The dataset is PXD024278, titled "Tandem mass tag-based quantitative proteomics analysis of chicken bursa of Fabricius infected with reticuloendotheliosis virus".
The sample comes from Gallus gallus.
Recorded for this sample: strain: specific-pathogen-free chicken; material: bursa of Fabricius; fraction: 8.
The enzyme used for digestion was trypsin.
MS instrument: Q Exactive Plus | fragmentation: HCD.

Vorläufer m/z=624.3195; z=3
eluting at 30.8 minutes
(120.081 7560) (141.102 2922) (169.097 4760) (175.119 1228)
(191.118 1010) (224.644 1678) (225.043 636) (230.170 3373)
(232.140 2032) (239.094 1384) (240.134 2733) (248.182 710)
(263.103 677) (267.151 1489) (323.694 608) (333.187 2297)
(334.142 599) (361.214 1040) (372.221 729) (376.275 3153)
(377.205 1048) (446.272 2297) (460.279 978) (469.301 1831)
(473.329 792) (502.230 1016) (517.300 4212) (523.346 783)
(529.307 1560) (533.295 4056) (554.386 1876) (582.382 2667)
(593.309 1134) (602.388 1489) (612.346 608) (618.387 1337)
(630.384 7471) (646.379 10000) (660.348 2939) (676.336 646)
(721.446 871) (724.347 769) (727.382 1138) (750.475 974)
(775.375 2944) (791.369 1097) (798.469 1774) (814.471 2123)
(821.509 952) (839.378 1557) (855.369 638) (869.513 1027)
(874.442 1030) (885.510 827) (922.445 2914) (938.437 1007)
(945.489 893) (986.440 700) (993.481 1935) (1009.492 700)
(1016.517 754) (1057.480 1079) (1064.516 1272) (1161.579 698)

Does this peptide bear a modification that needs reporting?
Yes, the following: a TMT 6/10/11-plex tag on the N-terminus, oxidation on M1 and oxidation on M11.

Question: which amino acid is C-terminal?
R, that is, arginine.

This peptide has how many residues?
15 residues long.

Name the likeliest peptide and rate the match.
- (tmt)-M(ox)VGLPAAFDMM(ox)LTGR | 90%
- (tmt)-M(ox)VGLPAAFDM(ox)MLTGR | 5%
The doubt is over which residue is modified.

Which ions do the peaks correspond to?
120.081 imm. F, 175.119 y1, 230.170 tag ion, 232.140 y2, 240.134 internal-PAA, 333.187 y3, 334.142 internal-AFD, 377.205 b1, 446.272 y4, 502.230 internal-PAAFD, 529.307 y5-CH4SO, 533.295 b3, 582.382 b4-CH4SO, 593.309 y5, 618.387 a4, 646.379 b4, 660.348 y6-CH4SO, 724.347 y6, 750.475 b6-CH4SO, 775.375 y7-CH4SO, 814.471 b6, 821.509 b7-CH4SO, 839.378 y7, 885.510 b7, 922.445 y8-CH4SO, 986.440 y8, 993.481 y9-CH4SO, 1057.480 y9, 1064.516 y10-CH4SO, 1161.579 y11-CH4SO

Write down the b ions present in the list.
b1, b3, b4, b6 and b7.

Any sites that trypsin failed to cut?
None.

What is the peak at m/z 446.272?
The ion observed at m/z 446.272 is y4. It represents the last 4 residues (LTGR), charge 1+.

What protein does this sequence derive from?
Trifunctional enzyme subunit alpha, mitochondrial (HADHA, A0A8V0YB61), residues 224 to 238; the same sequence is also encoded elsewhere (other genes: 1).